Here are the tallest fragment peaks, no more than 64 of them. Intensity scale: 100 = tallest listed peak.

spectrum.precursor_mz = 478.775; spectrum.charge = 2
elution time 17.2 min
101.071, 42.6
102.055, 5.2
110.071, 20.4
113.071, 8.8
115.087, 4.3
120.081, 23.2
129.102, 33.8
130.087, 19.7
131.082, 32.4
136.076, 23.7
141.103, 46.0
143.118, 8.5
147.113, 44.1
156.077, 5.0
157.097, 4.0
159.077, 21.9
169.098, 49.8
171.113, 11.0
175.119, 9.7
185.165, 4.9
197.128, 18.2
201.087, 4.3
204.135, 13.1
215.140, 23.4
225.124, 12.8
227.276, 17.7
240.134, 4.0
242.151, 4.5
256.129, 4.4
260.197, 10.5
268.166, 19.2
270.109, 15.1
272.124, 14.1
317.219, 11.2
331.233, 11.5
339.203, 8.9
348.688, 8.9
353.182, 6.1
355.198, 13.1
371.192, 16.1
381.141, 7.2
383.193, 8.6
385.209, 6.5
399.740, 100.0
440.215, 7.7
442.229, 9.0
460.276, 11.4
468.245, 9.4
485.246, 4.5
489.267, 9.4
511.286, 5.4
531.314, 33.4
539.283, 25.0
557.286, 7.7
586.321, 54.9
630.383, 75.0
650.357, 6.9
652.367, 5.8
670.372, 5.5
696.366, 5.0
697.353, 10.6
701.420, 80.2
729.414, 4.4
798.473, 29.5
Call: ASPAVAEALK, probability 99%
PTMs: none
Formula: C42H73N11O14
Share of listed intensity explained: 64%
Cleavages seen: 8 of 9
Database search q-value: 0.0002
Cleavage: one end was not made by the enzyme
Order not fixed by the main ion series: A1-S2
Peak assignments:
147.11	y(1)
260.20	y(2)
331.23	y(3)
460.28	y(4)
531.31	y(5)
630.38	y(6)
701.42	y(7)
798.47	y(8)
399.74	y(8)++
159.08	b(2)
256.13	b(3)
697.35	b(8)
129.10	y(1)-H2O
130.09	y(1)-NH3
131.08	a(2)
141.10	internal-PA-CO
143.12	internal-AV-CO
169.10	internal-PA
171.11	internal-AV
201.09	internal-AE
242.15	internal-AVA
268.17	internal-PAV
272.12	internal-AEA
339.20	internal-PAVA
355.20	internal-SPAV
371.19	internal-AVAE
385.21	internal-AEAL
468.25	internal-PAVAE
539.28	internal-PAVAEA
102.06	imm(E)

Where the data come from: The proteins underwent trypsin digestion. The method of fragmentation was HCD.